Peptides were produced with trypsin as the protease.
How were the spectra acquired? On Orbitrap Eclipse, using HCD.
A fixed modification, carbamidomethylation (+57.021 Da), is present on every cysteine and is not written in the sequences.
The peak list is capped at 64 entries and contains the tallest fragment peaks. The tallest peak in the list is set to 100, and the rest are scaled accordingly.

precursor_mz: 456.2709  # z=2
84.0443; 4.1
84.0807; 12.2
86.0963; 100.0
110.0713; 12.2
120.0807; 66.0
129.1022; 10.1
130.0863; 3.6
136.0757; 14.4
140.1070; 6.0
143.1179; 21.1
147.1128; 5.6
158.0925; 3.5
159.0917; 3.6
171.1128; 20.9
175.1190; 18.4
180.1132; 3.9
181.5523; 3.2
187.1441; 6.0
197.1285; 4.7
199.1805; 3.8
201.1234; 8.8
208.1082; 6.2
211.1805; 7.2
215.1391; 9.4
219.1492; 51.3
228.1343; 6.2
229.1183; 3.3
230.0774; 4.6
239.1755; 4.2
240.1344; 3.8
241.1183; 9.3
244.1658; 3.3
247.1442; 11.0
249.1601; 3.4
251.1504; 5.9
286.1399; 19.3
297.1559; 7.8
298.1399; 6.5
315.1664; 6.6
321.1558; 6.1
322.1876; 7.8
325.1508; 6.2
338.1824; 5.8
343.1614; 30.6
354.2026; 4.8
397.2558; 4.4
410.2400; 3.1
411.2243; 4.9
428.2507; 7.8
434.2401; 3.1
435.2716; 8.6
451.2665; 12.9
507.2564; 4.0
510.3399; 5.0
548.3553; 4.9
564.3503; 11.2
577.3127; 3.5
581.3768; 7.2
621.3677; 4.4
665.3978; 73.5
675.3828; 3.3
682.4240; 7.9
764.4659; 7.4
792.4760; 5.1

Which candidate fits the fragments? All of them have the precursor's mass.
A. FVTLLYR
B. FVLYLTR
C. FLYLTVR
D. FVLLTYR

Option A: FVTLLYR. Tally of matched b and y ions: 7 for A, 4 for B, 2 for C and 5 for D.

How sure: very high
Peak labels: Imm-L/I = 86.0963; Imm-F = 120.0807; Imm-Y = 136.0757; y1-NH3 = 158.0925; y1 = 175.1190; TL-CO internal = 187.1441; TL-H2O internal = 197.1285; VT internal = 201.1234; TL internal = 215.1391; a2 = 219.1492; b2 = 247.1442; y2-NH3 = 321.1558; y2 = 338.1824; y3-NH3 = 434.2401; y3 = 451.2665; y4 = 564.3503; y5 = 665.3978; y6 = 764.4659